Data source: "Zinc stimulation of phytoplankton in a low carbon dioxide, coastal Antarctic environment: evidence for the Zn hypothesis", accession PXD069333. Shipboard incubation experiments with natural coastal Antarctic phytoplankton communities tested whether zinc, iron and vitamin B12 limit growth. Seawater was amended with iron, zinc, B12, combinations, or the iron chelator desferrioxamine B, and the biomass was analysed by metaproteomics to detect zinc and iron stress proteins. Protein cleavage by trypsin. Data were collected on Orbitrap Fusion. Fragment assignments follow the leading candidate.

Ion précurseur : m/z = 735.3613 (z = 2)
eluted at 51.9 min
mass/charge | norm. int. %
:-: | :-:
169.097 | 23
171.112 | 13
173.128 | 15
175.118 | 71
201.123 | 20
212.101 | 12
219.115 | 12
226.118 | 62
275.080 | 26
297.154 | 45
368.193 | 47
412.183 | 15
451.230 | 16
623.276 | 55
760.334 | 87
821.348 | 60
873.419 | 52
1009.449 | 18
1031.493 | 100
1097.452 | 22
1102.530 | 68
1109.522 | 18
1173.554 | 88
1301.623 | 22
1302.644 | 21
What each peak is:
175.118 y1
451.230 y3
623.276 y5
760.334 y6
873.419 y7
1031.493 y9
1102.530 y10
1173.554 y11
1301.623 y12
169.097 b2
297.154 b3
368.193 b4
226.118 PQ internal
ID: APQAAGTIHGDFER, 0.99
Theoretical neutral mass: 1468.7059 Da
Intensity explained: 74%
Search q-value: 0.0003
Measured neutral mass: 1468.708 Da
Order taken from the database: A1-P2, G6-T7, G10-D11, F12-E13